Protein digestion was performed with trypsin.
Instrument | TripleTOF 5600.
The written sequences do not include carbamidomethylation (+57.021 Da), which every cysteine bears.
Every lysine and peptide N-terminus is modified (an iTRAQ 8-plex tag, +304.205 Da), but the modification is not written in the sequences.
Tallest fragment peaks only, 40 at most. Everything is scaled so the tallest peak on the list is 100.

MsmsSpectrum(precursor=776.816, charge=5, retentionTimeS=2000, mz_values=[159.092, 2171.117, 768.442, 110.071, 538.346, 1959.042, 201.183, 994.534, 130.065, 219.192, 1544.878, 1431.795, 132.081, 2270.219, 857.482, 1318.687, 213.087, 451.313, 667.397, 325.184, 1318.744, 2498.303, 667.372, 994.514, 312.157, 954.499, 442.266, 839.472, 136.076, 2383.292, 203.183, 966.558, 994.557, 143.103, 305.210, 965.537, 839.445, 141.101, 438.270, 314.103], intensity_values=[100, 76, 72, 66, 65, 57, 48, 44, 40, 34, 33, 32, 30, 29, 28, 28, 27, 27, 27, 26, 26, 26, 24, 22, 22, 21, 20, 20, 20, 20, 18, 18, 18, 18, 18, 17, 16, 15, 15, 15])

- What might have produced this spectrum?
  HSVGATHPVQLIHYNPDVLDESVLWTESK (confidence 99%)

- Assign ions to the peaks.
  [(451.313, "y1"), (538.346, "y2"), (667.397, "y3"), (768.442, "y4"), (442.266, "b1"), (857.482, "b6"), (994.534, "b7"), (1431.795, "b11"), (1544.878, "b12"), (1959.042, "b15"), (2171.117, "b17"), (2270.219, "b18"), (2383.292, "b19"), (2498.303, "b20"), (667.372, "b4-H2O"), (839.472, "b6-H2O"), (213.087, "internal PD"), (325.184, "internal PVQ"), (438.270, "internal PVQL"), (110.071, "H immonium"), (136.076, "Y immonium"), (159.092, "W immonium"), (305.210, "tag ion")]

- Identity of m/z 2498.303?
  The peak at m/z 2498.303 comes from b20, that is, the first 20 residues (HSVGATHPVQLIHYNPDVLD), charge 1+.

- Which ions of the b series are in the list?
  b1, b6, b7, b11, b12, b15, b17, b18, b19 and b20.